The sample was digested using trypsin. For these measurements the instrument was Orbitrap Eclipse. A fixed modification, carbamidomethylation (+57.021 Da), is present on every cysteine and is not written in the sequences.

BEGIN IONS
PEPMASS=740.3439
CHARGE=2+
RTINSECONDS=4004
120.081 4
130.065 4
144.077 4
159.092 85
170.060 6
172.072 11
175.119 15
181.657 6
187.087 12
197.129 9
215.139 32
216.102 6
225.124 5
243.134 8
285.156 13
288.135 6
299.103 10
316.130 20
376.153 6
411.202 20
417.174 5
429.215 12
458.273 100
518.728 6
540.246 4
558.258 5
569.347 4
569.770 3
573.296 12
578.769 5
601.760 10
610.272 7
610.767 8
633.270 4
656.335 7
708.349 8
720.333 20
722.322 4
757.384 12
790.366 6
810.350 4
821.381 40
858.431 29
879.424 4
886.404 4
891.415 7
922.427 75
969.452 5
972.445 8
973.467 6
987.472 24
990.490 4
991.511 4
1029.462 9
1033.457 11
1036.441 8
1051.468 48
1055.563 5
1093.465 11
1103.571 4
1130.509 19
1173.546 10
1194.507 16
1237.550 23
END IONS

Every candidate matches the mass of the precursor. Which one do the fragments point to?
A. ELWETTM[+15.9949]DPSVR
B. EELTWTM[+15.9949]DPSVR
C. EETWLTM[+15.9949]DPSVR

The answer is A, ELWETTM[+15.9949]DPSVR. Number of matched b and y ions: 12 for A, 6 for B and 6 for C.

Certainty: 99%
Peak identities: 159.092 [W immonium]; 175.119 [y1]; 215.139 [a2]; 225.124 [b2-18]; 243.134 [b2]; 288.135 [WE-28 internal]; 316.130 [WE internal]; 411.202 [y7^2]; 417.174 [WET internal]; 429.215 [b3]; 458.273 [y4]; 540.246 [b4-18]; 558.258 [b4]; 573.296 [y5]; 610.272 [y10-18^2]; 610.767 [y10-17^2]; 656.335 [y6-64]; 720.333 [y6]; 757.384 [y7-64]; 821.381 [y7]; 858.431 [y8-64]; 922.427 [y8]; 987.472 [y9-64]; 1033.457 [y9-18]; 1051.468 [y9]; 1173.546 [y10-64]; 1237.550 [y10]
Probably mixed in: NGITGPELM[+15.9949]DEMR (2+, m/z 739.84): 172.072 [b2]; 285.156 [b3]; 810.350 [y6]; 1036.441 [y8]; 1093.465 [y9]; 1194.507 [y10]